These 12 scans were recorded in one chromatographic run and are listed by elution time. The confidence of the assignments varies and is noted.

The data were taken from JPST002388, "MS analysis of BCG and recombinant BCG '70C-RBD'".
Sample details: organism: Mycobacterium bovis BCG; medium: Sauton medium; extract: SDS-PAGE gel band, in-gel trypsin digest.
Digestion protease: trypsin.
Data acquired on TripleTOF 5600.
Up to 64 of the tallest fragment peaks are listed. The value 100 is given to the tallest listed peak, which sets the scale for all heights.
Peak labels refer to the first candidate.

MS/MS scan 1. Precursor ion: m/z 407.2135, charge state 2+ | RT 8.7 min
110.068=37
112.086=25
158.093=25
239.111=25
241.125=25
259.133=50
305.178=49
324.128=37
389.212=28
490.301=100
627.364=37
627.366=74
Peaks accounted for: imm(R-NH3) = 112.086, y1-NH3 = 158.093, y5-H2O^2+ = 305.178, b3 = 324.128, y4 = 490.301, y5 = 627.364
Candidates, best first: {"ADHTITR": "40%"}
Measured neutral mass: 812.412 Da

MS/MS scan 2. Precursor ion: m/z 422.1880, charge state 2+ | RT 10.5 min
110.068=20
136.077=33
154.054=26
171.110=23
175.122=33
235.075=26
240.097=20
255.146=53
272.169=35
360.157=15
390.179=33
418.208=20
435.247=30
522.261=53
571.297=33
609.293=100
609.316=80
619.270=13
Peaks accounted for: imm(Y) = 136.077, b2 = 235.075, y2-NH3 = 255.146, y2 = 272.169, y3-NH3 = 418.208, y4 = 522.261, y5 = 609.293
Candidates, best first: {"SM(ox)SSYPR": "80%"}
Measured neutral mass: 842.361 Da

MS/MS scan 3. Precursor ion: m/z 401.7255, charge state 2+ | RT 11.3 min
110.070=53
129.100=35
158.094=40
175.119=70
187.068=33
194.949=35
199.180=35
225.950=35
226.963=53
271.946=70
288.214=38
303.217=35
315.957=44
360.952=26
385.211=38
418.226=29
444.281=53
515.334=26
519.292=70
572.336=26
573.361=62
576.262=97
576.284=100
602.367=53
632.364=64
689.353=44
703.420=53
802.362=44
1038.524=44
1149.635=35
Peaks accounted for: no assignments
Candidates, best first: unassigned
Measured neutral mass: 801.436 Da

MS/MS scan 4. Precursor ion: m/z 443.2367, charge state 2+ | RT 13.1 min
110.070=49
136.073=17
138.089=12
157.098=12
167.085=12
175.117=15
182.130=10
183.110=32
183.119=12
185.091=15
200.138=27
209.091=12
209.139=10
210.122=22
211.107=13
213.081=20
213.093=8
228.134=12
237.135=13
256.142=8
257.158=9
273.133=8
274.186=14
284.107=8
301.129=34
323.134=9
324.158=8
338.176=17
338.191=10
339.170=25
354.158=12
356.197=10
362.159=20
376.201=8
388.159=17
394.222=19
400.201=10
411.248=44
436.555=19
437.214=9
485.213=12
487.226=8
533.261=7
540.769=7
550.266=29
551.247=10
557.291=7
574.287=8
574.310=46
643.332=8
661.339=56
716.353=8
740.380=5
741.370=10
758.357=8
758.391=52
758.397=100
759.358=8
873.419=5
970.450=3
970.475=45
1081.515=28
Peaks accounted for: no assignments
Candidates, best first: no confident match
Measured neutral mass: 884.459 Da

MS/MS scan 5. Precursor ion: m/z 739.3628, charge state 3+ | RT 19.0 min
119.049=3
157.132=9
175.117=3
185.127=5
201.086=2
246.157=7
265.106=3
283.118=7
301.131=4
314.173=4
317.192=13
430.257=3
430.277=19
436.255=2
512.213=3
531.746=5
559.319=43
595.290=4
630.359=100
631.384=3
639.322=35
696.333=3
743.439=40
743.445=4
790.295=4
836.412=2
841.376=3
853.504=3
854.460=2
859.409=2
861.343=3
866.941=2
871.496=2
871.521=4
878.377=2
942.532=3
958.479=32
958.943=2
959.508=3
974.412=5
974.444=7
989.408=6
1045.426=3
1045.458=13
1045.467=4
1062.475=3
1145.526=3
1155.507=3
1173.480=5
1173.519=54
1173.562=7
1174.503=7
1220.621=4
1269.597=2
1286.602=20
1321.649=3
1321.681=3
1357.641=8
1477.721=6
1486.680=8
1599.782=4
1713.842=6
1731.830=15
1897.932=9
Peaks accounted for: no assignments
Candidates, best first: not identified
Measured neutral mass: 2215.067 Da

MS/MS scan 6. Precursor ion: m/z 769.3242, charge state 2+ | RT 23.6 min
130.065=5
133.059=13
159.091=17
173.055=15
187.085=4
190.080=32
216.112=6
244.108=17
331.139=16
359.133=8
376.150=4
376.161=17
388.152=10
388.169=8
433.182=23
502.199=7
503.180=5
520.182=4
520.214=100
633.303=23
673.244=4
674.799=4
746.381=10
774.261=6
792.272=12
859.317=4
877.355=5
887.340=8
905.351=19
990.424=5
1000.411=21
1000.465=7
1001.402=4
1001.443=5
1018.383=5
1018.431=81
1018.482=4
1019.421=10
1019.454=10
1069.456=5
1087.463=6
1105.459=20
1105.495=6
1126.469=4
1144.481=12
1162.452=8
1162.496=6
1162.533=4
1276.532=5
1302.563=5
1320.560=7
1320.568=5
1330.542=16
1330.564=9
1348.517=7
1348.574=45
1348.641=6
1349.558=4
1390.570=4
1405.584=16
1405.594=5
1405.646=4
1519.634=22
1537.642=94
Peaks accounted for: no assignments
Candidates, best first: unidentified
Measured neutral mass: 1536.634 Da

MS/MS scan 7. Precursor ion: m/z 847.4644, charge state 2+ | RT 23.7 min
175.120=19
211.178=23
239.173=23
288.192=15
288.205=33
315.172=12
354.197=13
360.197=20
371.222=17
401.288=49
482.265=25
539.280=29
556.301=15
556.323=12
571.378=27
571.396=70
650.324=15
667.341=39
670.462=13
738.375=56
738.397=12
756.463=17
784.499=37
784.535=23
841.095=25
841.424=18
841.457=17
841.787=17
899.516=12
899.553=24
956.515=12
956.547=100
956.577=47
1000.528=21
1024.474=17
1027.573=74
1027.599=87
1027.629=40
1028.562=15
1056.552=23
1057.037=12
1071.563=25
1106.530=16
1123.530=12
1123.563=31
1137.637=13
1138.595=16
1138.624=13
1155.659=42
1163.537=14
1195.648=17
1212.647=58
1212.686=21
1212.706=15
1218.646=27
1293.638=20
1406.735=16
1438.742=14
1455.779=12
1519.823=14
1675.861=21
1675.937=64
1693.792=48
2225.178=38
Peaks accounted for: no assignments
Candidates, best first: no peptide assigned
Measured neutral mass: 1692.914 Da

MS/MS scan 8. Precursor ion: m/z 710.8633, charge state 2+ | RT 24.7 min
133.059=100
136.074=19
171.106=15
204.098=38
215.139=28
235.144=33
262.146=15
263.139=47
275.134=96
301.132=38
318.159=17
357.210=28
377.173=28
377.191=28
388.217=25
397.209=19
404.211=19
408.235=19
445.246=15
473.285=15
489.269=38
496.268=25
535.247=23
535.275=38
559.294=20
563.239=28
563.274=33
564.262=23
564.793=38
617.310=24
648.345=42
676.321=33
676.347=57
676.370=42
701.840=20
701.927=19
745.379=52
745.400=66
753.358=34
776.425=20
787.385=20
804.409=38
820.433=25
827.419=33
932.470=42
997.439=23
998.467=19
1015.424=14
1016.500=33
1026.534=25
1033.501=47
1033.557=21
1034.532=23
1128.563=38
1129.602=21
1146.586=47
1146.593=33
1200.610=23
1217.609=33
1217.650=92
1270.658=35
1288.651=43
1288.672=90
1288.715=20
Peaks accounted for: no assignments
Candidates, best first: none found
Measured neutral mass: 1419.712 Da

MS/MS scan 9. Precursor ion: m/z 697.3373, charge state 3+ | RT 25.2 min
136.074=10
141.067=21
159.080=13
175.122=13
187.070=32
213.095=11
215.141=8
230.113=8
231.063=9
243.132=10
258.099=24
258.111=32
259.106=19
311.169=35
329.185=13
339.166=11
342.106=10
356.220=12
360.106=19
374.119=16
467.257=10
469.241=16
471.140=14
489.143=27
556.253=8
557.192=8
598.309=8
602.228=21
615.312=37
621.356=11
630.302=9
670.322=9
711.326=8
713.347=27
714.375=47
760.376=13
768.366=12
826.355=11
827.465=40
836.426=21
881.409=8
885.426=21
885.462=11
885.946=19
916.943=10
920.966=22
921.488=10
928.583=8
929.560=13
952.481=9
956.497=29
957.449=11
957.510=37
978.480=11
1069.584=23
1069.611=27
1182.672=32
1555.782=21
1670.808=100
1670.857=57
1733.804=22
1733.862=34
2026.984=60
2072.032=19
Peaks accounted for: no assignments
Candidates, best first: no confident match
Measured neutral mass: 2088.990 Da

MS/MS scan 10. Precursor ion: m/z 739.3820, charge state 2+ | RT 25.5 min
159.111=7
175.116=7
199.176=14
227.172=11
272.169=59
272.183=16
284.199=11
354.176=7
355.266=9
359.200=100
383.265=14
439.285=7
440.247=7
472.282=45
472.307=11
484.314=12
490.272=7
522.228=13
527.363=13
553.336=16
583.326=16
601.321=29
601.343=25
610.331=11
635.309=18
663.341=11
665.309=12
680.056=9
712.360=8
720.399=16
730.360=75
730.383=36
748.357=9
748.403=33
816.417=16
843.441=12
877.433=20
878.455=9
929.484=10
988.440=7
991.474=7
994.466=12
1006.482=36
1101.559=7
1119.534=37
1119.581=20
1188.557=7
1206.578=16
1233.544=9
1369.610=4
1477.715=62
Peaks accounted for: no assignments
Candidates, best first: no reliable match
Measured neutral mass: 1476.749 Da

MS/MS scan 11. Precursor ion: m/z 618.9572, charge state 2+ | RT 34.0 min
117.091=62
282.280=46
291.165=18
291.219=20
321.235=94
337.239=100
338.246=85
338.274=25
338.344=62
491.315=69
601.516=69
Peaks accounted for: no assignments
Candidates, best first: none found
Measured neutral mass: 1235.900 Da

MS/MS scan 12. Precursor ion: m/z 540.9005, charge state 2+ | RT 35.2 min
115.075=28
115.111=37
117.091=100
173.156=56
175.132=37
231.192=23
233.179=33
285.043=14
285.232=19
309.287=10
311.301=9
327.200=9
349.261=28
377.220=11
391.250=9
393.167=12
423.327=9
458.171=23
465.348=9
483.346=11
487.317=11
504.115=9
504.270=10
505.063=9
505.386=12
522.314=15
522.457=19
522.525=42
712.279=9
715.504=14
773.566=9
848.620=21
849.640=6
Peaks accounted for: no assignments
Candidates, best first: unassigned
Measured neutral mass: 1079.786 Da